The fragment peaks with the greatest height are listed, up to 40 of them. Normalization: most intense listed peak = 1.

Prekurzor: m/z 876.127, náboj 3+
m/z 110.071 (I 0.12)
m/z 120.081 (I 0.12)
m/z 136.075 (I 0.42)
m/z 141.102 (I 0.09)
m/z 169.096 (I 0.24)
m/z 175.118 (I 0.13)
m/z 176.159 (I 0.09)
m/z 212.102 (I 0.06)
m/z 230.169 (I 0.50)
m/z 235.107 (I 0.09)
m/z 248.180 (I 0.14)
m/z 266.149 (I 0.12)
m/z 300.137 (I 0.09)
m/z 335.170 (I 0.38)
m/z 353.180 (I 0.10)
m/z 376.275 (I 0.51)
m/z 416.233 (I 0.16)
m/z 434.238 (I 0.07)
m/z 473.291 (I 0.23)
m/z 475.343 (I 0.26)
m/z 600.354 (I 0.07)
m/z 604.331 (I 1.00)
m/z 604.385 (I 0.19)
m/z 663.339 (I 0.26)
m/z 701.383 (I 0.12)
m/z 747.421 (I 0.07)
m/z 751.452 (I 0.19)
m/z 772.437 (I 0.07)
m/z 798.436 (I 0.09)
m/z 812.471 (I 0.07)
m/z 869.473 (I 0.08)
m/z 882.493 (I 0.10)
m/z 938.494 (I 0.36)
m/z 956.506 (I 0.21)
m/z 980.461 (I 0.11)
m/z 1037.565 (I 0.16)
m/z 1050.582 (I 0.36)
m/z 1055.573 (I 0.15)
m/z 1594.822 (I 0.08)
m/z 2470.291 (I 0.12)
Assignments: Imm-F at 120.08 | Imm-Y at 136.08 | internal-PA-CO at 141.10 | internal-PA at 169.10 | tag ion at 230.17 | internal-YA at 235.11 | internal-PPA at 266.15 | internal-PAM at 300.14 | internal-PPAS at 353.18 | y1+ at 376.28 | b3+ at 473.29 | y2+ at 475.34 | b4+ at 604.33 | y3+ at 604.39 | b5+ at 701.38 | y4+ at 751.45 | b6+ at 798.44 | b7+ at 869.47 | y5+ at 882.49 | b8-H2O+ at 938.49 | b8+ at 956.51 | b9-H2O+ at 1037.57 | y7+ at 1050.58 | b9+ at 1055.57
Likeliest peptide: [+229.1629]-GSVMPPASVYAGTEPAMFEVK[+229.1629]
Certainty: 99%
Modifications: a TMT 6/10/11-plex tag on the N-terminus and a TMT 6/10/11-plex tag on K21
Formula: C113[13C]8H190N24[15N]2O34S2
Share of listed intensity explained: 74%
Bond coverage: 13 of 20
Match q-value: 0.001
Precursor neutral mass: 2625.359 Da

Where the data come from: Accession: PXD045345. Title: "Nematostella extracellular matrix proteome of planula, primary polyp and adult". Organism(s): Nematostella vectensis. Sample details: material: decellularized mesoglea (extracellular matrix). Enzymatic digestion was performed using trypsin. Tandem mass spectra were obtained on Q Exactive.